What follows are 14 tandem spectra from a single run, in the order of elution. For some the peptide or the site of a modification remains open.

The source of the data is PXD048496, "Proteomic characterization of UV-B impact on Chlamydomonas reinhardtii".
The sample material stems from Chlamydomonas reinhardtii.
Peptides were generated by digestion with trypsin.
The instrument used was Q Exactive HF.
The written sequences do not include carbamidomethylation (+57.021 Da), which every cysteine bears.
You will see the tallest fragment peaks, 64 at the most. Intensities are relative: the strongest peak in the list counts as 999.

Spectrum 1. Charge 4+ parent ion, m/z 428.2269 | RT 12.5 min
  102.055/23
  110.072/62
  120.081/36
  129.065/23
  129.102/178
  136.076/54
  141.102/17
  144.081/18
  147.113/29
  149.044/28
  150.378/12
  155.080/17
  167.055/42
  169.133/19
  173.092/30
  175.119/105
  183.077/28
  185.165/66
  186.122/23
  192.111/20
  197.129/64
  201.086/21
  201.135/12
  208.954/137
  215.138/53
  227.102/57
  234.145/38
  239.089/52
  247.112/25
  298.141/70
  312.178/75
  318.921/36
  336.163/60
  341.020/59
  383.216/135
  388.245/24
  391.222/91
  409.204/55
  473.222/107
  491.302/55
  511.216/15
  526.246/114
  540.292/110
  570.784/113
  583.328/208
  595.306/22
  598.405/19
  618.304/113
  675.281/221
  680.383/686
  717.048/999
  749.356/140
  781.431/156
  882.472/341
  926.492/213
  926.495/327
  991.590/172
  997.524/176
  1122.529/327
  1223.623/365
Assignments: [(175.119, "y1"), (383.216, "y3"), (192.111, "y3 2+"), (583.328, "y5"), (680.383, "y6"), (781.431, "y7"), (391.222, "y7 2+"), (882.472, "y8"), (749.356, "y14 2+"), (1223.623, "y11-NH3"), (185.165, "a2"), (102.055, "imm E"), (110.072, "imm H")]
Plausible peptides:
- VLEAGDDKTTPSLHAR, 90%
Modifications: none; Precursor mass error: +2.4 ppm; Matched intensity: 35%

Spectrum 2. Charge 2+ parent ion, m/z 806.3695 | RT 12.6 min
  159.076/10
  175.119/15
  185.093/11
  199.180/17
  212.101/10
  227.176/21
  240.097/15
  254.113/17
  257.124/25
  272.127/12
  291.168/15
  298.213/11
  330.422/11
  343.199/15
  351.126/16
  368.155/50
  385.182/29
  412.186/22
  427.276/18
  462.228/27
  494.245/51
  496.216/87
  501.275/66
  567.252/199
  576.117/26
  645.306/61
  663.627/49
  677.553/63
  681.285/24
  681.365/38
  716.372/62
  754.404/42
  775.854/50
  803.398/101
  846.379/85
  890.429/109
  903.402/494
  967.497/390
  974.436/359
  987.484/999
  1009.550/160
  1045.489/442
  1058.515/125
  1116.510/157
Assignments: [(175.119, "y1"), (645.306, "y6"), (846.379, "y9"), (903.402, "y10"), (974.436, "y11"), (1045.489, "y12"), (1116.510, "y13"), (240.097, "b2"), (368.155, "b3"), (496.216, "b4"), (567.252, "b5"), (351.126, "b3-NH3"), (212.101, "a2"), (257.124, "internal QQ"), (385.182, "internal QQQ")]
Plausible peptides:
- [Gln->pyro-Glu]-QQQQAAAGGGSGPCGVR, 99%
Modifications: cyclisation to pyroglutamate on the N-terminus; Precursor mass error: +1.5 ppm; Matched intensity: 44%

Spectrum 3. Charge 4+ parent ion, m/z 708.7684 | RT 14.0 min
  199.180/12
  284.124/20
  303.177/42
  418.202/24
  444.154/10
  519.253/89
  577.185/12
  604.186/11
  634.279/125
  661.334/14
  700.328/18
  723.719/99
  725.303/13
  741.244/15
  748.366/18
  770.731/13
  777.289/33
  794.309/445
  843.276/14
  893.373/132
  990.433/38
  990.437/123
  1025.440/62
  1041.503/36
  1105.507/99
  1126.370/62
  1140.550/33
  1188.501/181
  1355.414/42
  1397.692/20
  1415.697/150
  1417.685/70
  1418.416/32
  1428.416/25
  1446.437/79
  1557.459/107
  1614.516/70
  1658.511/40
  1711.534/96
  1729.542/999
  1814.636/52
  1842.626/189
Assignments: [(303.177, "y3"), (418.202, "y4"), (519.253, "y5"), (634.279, "y6"), (794.309, "y7"), (893.373, "y8"), (990.433, "y9"), (1126.370, "b9"), (1446.437, "b11"), (723.719, "b11 2+"), (1614.516, "b13"), (1729.542, "b14"), (577.185, "b14 3+"), (1842.626, "b15"), (777.289, "y7-NH3"), (1428.416, "b11-H2O"), (1711.534, "b14-H2O"), (1814.636, "a15"), (284.124, "internal PAD"), (444.154, "internal CPAD")]
Plausible peptides:
- ATCCDDHEHCCPADLPVCDTDAGR, 90%
Modifications: only the fixed ones; Precursor mass error: -0.6 ppm; Matched intensity: 70%

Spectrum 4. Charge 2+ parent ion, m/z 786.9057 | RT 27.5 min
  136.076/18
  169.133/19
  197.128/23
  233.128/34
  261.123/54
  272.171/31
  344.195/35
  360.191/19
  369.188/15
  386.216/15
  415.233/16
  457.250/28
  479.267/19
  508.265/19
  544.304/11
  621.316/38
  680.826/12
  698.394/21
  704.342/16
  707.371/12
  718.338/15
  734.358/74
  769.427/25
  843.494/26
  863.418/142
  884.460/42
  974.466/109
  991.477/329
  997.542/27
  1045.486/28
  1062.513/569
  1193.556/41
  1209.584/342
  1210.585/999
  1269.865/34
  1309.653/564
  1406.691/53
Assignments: [(698.394, "y7"), (769.427, "y8"), (884.460, "y9"), (997.542, "y10"), (1309.653, "b13-H2O")]
Plausible peptides:
- IIDSM[Oxidation]IDAGLQPGAR, 90%
Modifications: oxidation on M5; Precursor mass error: -0.6 ppm; Matched intensity: 17%

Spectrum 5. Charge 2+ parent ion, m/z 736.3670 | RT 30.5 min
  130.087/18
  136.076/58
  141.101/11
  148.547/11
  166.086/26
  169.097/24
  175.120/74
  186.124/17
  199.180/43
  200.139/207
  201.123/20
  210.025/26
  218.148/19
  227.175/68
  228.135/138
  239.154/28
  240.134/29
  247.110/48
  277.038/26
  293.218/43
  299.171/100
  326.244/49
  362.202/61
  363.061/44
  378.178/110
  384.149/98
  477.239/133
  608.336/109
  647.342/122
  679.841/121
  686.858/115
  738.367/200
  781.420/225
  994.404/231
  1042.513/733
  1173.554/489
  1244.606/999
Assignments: [(218.148, "y2"), (608.336, "y5"), (1042.513, "y9"), (1173.554, "y10"), (228.135, "b2"), (299.171, "b3"), (130.087, "y1-NH3"), (201.123, "y2-NH3"), (200.139, "a2"), (136.076, "imm Y")]
Plausible peptides:
- NIAMGYVDKDFAK, 90%
Modifications: none; Precursor mass error: +1.2 ppm; Matched intensity: 39%

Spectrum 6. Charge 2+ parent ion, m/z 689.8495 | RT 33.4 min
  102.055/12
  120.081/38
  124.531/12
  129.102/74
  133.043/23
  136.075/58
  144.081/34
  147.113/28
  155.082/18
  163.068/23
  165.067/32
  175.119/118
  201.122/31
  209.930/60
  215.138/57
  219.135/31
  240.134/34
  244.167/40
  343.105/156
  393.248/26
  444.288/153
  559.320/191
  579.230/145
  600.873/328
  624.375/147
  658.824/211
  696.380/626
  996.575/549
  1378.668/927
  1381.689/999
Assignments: [(175.119, "y1"), (444.288, "y4"), (559.320, "y5"), (696.380, "y6"), (343.105, "b3"), (165.067, "b2-H2O"), (155.082, "a2"), (133.043, "imm C(cam)")]
Plausible peptides:
- [Gln->pyro-Glu]-QACLQVHDVIGR, 90%
Modifications: cyclisation to pyroglutamate on the N-terminus; Precursor mass error: +1.5 ppm; Matched intensity: 25%

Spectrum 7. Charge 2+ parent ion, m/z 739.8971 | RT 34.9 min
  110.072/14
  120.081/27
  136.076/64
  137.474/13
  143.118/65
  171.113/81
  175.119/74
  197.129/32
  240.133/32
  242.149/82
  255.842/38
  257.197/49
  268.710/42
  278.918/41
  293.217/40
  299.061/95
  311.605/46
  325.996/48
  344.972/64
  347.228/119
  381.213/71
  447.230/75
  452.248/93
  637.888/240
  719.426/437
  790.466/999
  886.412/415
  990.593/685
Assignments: [(347.228, "y3"), (719.426, "y7"), (790.466, "y8"), (990.593, "y10"), (171.113, "b2"), (242.149, "b3"), (143.118, "a2")]
Plausible peptides:
- GLASCSLAGTTLTVK, 90%
Modifications: only the fixed ones; Precursor mass error: -0.9 ppm; Matched intensity: 60%

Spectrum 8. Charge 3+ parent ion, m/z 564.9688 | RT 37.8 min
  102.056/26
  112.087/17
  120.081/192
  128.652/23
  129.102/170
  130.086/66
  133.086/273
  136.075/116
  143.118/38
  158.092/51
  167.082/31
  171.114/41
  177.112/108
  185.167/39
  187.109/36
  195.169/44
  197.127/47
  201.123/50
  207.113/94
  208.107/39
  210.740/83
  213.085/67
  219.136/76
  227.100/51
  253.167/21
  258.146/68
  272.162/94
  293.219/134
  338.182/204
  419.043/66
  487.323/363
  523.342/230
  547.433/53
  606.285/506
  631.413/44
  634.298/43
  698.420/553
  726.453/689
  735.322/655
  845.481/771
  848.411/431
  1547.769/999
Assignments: [(606.285, "y5"), (735.322, "y6"), (848.411, "y7"), (698.420, "b6"), (845.481, "b7"), (158.092, "y1-NH3"), (253.167, "b2-NH3"), (102.056, "imm E"), (112.087, "imm R-NH3"), (120.081, "imm F")]
Plausible peptides:
- LRSEVLFLETNSER, 90%
Modifications: none; Precursor mass error: +0.2 ppm; Matched intensity: 42%

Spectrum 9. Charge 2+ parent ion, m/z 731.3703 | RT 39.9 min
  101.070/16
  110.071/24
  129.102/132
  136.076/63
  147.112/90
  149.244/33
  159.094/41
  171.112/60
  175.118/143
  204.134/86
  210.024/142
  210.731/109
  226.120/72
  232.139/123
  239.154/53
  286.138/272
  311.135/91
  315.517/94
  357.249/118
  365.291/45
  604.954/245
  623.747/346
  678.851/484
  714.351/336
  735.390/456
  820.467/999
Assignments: [(175.118, "y1"), (232.139, "y2"), (171.112, "b2"), (286.138, "b3"), (101.070, "imm Q")]
Plausible peptides:
- AVDLAEQAFVADGR, 90%
Modifications: none; Precursor mass error: +0.1 ppm; Matched intensity: 13%

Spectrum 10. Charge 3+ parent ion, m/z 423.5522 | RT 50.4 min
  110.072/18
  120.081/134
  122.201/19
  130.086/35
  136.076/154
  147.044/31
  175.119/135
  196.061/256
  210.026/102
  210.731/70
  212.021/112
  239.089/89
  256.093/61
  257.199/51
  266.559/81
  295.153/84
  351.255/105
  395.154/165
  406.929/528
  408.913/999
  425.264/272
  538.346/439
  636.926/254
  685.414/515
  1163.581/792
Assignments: [(175.119, "y1"), (425.264, "y3"), (538.346, "y4"), (685.414, "y5"), (295.153, "y2-NH3"), (110.072, "imm H"), (120.081, "imm F"), (136.076, "imm Y")]
Plausible peptides:
- YGTDFFILHR, 90%
Modifications: none; Precursor mass error: -0.1 ppm; Matched intensity: 32%

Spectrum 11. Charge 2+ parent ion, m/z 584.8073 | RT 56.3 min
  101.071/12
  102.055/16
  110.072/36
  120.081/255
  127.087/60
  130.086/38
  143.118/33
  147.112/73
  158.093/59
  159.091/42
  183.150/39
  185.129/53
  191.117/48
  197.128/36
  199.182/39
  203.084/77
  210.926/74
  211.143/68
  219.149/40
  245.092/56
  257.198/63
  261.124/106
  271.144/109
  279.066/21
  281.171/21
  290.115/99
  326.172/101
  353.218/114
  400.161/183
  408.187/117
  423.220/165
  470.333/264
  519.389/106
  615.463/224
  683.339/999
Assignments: [(147.112, "y1"), (423.220, "y3"), (683.339, "y5"), (203.084, "b2"), (130.086, "y1-NH3"), (185.129, "internal IA"), (197.128, "internal VP"), (261.124, "internal PY"), (102.055, "imm E"), (120.081, "imm F")]
Plausible peptides:
- AMIAVPYFEK, 90%
Modifications: none; Precursor mass error: +0.2 ppm; Matched intensity: 47%

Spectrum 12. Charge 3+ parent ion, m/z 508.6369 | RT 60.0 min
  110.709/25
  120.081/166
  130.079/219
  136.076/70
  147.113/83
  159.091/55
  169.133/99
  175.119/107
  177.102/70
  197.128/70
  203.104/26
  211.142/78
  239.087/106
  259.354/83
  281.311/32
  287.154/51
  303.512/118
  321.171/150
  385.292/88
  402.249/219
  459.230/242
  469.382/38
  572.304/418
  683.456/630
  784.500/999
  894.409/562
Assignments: [(147.113, "y1"), (683.456, "y6"), (784.500, "y7"), (211.142, "b2"), (572.304, "b5"), (169.133, "internal PV-CO"), (197.128, "internal PV"), (120.081, "imm F")]
Plausible peptides:
- LPVFDPATGLLRPK, 90%
Modifications: none; Precursor mass error: +1.1 ppm; Matched intensity: 53%

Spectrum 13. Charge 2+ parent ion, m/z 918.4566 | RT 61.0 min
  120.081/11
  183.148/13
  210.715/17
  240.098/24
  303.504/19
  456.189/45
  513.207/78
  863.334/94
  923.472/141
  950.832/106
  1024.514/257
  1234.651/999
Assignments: [(923.472, "y7"), (1024.514, "y8"), (1234.651, "y10"), (240.098, "b2"), (456.189, "b4-H2O"), (513.207, "b5-H2O"), (120.081, "imm F")]
Plausible peptides:
- [Gln->pyro-Glu]-QQFSGAPLTATYHYLR, 90%
Modifications: cyclisation to pyroglutamate on the N-terminus; Precursor mass error: -0.9 ppm; Matched intensity: 86%

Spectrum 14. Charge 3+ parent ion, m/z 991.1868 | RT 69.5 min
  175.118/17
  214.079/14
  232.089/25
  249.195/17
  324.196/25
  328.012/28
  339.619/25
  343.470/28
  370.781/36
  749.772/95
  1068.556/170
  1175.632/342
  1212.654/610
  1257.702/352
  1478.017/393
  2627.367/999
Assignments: [(175.118, "y1"), (1212.654, "y11"), (1068.556, "y20 2+"), (1175.632, "y22 2+"), (2627.367, "y24"), (232.089, "b3"), (214.079, "b3-H2O")]
Plausible peptides:
- SSGINYTIIRPGGLSNEPESEVGNVILR, 60%